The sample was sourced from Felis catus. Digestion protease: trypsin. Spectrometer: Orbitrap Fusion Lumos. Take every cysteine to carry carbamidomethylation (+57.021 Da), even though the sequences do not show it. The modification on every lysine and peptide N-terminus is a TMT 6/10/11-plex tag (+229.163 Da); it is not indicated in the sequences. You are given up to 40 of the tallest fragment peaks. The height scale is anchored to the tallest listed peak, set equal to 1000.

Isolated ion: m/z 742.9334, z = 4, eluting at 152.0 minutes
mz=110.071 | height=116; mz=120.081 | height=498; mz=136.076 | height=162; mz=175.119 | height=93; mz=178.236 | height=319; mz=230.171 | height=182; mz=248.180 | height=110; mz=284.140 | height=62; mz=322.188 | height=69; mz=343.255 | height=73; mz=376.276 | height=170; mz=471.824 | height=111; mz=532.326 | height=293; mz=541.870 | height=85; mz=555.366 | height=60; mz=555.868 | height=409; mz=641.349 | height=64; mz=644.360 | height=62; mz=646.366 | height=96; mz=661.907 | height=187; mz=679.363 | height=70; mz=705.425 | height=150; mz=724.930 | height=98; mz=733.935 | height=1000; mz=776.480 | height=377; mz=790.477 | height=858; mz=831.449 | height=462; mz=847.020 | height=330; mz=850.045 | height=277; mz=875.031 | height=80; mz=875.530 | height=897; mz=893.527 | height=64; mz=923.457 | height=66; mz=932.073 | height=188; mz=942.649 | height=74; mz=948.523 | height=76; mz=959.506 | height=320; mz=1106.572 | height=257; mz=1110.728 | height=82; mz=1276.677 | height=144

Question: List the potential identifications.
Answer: IIKEPAPDSGLLGLFQGQNPLFR
Chance of being right: 99%

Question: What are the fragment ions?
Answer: y1 = 175.119, y2 = 322.188, y4 = 532.326, y5 = 646.366, y7 = 831.449, y8 = 959.506, y9 = 1106.572, y11 = 1276.677, b1 = 343.255, b4 2+ = 471.824, b6 = 1110.728, b6 2+ = 555.868, b8 2+ = 661.907, b9 2+ = 705.425, b10 2+ = 733.935, b11 2+ = 790.477, b12 2+ = 847.020, b13 2+ = 875.530, b14 2+ = 932.073, b10-H2O 2+ = 724.930, imm F = 120.081, intact tag = 230.171